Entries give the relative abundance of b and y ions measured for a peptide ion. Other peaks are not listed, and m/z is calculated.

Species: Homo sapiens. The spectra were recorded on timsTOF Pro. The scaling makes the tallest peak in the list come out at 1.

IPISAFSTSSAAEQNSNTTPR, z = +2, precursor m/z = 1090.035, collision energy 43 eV
[
272.172 <0.56> (y2)
373.219 <0.88> (y3)
411.260 <0.57> (b4)
474.267 <0.99> (y4)
482.297 <1.00> (b5)
588.310 <0.41> (y5)
629.366 <0.16> (b6)
675.342 <0.32> (y6)
716.398 <0.56> (b7)
789.385 <0.67> (y7)
991.509 <0.14> (b10)
1046.486 <0.59> (y9)
1062.547 <0.49> (b11)
1117.523 <0.75> (y10)
1133.584 <0.54> (b12)
1275.592 <0.25> (y12)
1362.624 <0.63> (y13)
]

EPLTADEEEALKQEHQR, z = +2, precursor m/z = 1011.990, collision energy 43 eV
[
440.236 <0.61> (y3)
441.234 <0.89> (b4)
569.279 <1.00> (y4)
756.341 <0.68> (b7)
825.433 <0.18> (y6)
938.517 <0.44> (y7)
1014.426 <0.44> (b9)
1198.547 <0.34> (b11)
1511.708 <0.18> (y12)
]

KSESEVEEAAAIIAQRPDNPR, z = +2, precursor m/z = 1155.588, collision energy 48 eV
[
272.172 <1.00> (y2)
345.177 <0.80> (b3)
386.215 <0.50> (y3)
598.294 <0.10> (y5)
754.395 <0.45> (y6)
789.362 <0.72> (b7)
1131.516 <0.58> (b11)
]

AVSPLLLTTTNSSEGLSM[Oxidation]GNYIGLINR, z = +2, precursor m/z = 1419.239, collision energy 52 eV
[
289.162 <1.00> (y2)
355.198 <0.53> (b4)
402.246 <0.77> (y3)
468.282 <0.33> (b5)
515.330 <0.32> (y4)
572.352 <0.87> (y5)
581.366 <0.97> (b6)
685.436 <0.76> (y6)
694.450 <0.53> (b7)
795.497 <0.62> (b8)
848.499 <0.91> (y7)
896.545 <0.32> (b9)
962.542 <0.14> (y8)
997.593 <0.51> (b10)
1019.563 <0.46> (y9)
1111.636 <0.14> (b11)
1166.599 <0.63> (y10)
1198.668 <0.14> (b12)
1253.631 <0.74> (y11)
1285.700 <0.41> (b13)
1366.715 <0.45> (y12)
1414.742 <0.13> (b14)
1423.736 <0.13> (y13)
1552.779 <0.38> (y14)
]

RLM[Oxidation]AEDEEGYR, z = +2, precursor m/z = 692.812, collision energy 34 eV
[
270.192 <0.68> (b2)
395.204 <0.59> (y3)
417.228 <0.36> (b3)
524.246 <0.57> (y4)
653.289 <1.00> (y5)
732.334 <0.86> (b6)
768.316 <0.20> (y6)
861.377 <0.35> (b7)
990.420 <0.41> (b8)
1047.441 <0.18> (b9)
1210.505 <0.15> (b10)
]

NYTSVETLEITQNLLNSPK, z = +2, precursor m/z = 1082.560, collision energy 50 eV
[
244.166 <0.45> (y2)
278.114 <0.78> (b2)
331.198 <0.71> (y3)
379.161 <0.39> (b3)
445.241 <0.47> (y4)
466.193 <0.62> (b4)
558.325 <0.78> (y5)
565.262 <0.15> (b5)
671.409 <0.32> (y6)
694.304 <1.00> (b6)
785.452 <0.71> (y7)
795.352 <0.37> (b7)
908.436 <0.18> (b8)
913.510 <0.40> (y8)
1014.558 <0.76> (y9)
1037.479 <0.22> (b9)
1127.642 <0.22> (y10)
1256.684 <0.32> (y11)
1369.769 <0.26> (y12)
1470.816 <0.27> (y13)
1599.859 <0.15> (y14)
]